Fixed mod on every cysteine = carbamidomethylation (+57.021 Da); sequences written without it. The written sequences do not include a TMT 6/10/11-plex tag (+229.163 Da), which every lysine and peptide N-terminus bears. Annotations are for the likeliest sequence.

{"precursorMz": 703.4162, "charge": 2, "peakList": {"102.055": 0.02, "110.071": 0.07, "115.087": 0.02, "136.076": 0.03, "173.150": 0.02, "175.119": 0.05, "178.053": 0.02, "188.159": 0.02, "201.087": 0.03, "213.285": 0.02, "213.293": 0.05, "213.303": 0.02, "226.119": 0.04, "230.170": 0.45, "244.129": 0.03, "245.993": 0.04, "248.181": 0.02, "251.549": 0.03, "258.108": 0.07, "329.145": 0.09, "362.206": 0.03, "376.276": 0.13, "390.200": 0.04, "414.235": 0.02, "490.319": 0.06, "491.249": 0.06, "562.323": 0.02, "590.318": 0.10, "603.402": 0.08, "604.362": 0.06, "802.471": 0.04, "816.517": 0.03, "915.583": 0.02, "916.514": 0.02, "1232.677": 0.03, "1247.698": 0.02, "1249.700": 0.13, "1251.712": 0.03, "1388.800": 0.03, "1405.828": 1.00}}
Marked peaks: 376.28 y1, 490.32 y2, 604.36 y3, 816.52 y5, 915.58 y6, 390.20 b1, 491.25 b2, 590.32 b3, 802.47 b5, 916.51 b6, 362.21 a1, 562.32 a3, 1405.83 precursor, 230.17 intact tag
Likeliest peptide: CTVIVNNK
Match probability: 99%
Error: +1.0 ppm
Cleavages seen: 6 of 7
Protein match: Platelet endothelial cell adhesion molecule (PECAM1, P16284)
Location: 109-116
Species: Homo sapiens
Order not fixed by the main ion series: I4-V5

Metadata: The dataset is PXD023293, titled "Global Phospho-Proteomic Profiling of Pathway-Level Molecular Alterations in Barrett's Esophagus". In terms of species, the sample is from Homo sapiens. Recorded for this sample: material: esophageal biopsy; multiplexed: Barrett's esophagus, paired adjacent normal and non-Barrett's control biopsies. The peptides result from digestion with trypsin. The instrument in this experiment was Q Exactive HF-X. Peaks come from MaxQuant's processed lists, in which most multiply charged fragments are given as 1+.